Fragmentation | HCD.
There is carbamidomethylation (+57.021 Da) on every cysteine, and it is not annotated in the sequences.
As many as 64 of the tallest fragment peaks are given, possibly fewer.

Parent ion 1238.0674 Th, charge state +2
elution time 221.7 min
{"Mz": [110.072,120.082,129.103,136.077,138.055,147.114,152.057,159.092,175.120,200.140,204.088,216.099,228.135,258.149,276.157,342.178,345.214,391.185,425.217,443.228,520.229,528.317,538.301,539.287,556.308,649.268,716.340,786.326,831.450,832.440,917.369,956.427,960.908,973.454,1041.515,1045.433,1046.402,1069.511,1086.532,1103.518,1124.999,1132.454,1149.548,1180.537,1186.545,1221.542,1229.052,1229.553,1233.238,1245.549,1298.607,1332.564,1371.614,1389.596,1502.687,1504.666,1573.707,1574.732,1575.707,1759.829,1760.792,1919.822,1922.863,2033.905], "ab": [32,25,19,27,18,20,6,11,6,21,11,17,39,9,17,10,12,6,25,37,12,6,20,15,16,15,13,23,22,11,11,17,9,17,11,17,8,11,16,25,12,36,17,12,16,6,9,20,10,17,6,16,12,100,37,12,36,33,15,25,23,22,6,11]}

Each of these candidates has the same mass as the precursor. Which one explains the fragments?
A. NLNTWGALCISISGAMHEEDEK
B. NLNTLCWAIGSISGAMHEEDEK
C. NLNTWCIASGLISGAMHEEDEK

B fits best.

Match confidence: 99%
Matched peaks: 1389.596 = y13, 228.135 = b2, 1502.687 = y14, 443.228 = b4, 1573.707 = y15, 1132.454 = y10, 110.072 = imm(H), 425.217 = b4-H2O, 1759.829 = y16, 786.326 = y6, 1919.822 = y17, 200.140 = a2, 1229.553 = precursor-NH3(2+), 538.301 = b5-H2O, 147.114 = y1, 129.103 = y1-H2O, 956.427 = b8-NH3, 216.099 = int NT, 973.454 = b8, 1045.433 = y9, 1245.549 = y11, 276.157 = y2, 556.308 = b5, 1332.564 = y12, 1086.532 = b9, 649.268 = y5, 539.287 = b5-NH3, 716.340 = b6, 520.229 = y4, 1069.511 = b9-NH3, 917.369 = y7, 159.092 = imm(W), 342.178 = b3, 1229.052 = precursor-H2O(2+), 258.149 = y2-H2O, 391.185 = y3, 528.317 = a5